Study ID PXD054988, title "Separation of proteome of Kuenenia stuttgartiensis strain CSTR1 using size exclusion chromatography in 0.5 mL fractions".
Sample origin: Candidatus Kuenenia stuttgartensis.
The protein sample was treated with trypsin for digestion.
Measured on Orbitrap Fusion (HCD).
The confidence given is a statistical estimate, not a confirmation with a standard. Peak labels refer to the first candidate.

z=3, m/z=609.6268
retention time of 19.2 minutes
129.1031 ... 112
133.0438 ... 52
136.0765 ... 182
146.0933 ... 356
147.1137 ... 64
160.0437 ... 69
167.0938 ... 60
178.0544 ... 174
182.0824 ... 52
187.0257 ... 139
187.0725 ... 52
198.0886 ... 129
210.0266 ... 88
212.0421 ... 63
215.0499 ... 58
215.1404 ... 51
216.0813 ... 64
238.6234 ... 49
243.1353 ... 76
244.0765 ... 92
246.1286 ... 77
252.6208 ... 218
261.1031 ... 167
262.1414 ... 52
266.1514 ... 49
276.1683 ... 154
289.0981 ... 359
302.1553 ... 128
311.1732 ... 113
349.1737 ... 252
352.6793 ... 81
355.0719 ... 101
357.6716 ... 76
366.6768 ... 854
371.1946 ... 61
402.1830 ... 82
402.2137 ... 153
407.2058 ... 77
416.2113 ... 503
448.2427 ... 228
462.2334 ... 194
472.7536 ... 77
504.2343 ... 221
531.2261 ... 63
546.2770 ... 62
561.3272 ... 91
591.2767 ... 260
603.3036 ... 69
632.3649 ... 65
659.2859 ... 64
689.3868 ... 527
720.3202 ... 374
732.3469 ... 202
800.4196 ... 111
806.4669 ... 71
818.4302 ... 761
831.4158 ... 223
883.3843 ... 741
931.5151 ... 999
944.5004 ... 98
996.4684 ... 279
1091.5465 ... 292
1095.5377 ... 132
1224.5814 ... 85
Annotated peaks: 366.6768 = b6^2; 883.3843 = y7; 416.2113 = b7^2; 720.3202 = y6; 996.4684 = y8; 591.2767 = y5; 831.4158 = b7; 504.2343 = b4; 252.6208 = b4^2; 732.3469 = b6; 462.2334 = y4; 136.0765 = imm. Y; 276.1683 = y2; 1095.5377 = y9; 302.1553 = b5^2; 944.5004 = b8; 1224.5814 = y10; 407.2058 = b7-18^2; 472.7536 = b8^2; 357.6716 = b6-18^2; 603.3036 = b5; 187.0725 = internal-EG
Putative IDs:
1. HTAH[+57.0215]VEVIYEEGETR (uncertain)
2. H[+57.0215]TAHVEVIYEEGETR (outside chance)
3. [+57.0215]-HTAHVEVIYEEGETR (outside chance)
Measured neutral mass: 1825.859 Da